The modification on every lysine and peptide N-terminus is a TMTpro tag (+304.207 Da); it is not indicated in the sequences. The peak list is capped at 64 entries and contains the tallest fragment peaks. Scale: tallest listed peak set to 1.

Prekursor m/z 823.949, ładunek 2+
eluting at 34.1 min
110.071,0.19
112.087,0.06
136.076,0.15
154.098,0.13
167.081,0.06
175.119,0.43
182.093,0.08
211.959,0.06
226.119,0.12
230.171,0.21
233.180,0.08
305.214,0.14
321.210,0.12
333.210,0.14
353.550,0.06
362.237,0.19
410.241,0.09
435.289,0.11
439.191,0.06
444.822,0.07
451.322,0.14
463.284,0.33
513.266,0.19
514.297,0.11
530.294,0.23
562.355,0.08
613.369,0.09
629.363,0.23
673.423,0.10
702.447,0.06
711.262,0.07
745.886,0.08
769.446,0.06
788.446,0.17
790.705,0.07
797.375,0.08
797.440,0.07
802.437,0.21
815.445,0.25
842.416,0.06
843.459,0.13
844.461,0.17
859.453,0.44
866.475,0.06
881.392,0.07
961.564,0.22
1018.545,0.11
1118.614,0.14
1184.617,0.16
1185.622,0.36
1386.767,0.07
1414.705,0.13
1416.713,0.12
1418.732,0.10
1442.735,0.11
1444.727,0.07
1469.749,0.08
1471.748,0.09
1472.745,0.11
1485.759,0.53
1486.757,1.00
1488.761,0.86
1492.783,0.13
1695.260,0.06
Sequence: GTPLDTEVP[+15.9949]LER (fair)
Observed mass: 1645.883 Da
Peak assignments: 175.119 (y1), 530.294 (y4), 629.363 (y5), 859.453 (y7), 1184.617 (y10), 362.237 (b1), 463.284 (b2), 673.423 (b4), 788.446 (b5), 1018.545 (b7), 513.266 (y4-17), 435.289 (a2), 815.445 (precursor-17(2+)), 112.087 (Imm-R-17), 305.214 (intact tag)

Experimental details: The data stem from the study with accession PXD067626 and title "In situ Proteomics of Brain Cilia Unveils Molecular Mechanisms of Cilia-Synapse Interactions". The sample under study is from Mus musculus. Experimental condition: extract: streptavidin-enriched biotinylated proteins; fraction: fraction 2. Digestion was done with trypsin. Fragment ions were generated by HCD.